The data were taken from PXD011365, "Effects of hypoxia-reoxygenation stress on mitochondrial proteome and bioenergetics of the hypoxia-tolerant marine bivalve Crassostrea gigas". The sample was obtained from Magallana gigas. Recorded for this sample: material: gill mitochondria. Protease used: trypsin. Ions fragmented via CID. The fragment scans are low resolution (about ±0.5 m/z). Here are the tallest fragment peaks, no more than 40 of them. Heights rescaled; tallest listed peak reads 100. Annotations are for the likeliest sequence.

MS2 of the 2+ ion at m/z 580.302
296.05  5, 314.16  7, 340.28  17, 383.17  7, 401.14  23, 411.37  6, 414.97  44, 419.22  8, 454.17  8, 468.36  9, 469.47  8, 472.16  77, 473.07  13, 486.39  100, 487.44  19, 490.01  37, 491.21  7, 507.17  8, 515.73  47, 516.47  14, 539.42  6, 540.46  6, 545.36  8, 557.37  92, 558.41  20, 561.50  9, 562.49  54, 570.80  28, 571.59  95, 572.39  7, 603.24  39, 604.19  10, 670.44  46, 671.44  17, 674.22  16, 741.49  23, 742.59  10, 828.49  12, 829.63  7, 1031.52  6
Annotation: y4 (486.39); y5 +A (557.37); y6 +L (670.44); y7 +A (741.49); y8 +S (828.49); y8^2 (414.97); y10^2 +SD (515.73); b4 (419.22); b6 +AL (603.24); b7 +A (674.22); y4-18 (468.36); y5-18 (539.42); y5-17 (540.46); b3-18 (314.16); b4-18 (401.14); b5-18 or y9^2 (472.16); precursor-18^2 (571.59); y4+i (487.44); y5+i (558.41); b6+i (604.19); y6+i (671.44); y7+i (742.59); y8+i (829.63)
Top hit: (ac)-SSDSALAPNKK
Est. probability: 0.99
Monoisotopic mass: 1158.5881 Da | Share of listed intensity explained: 75% | Bonds covered: 6 of 10 | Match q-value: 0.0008 | From protein: Cytochrome c oxidase assembly factor 6-like protein (A0A8W8HXI4) | Observed mass: 1158.589 Da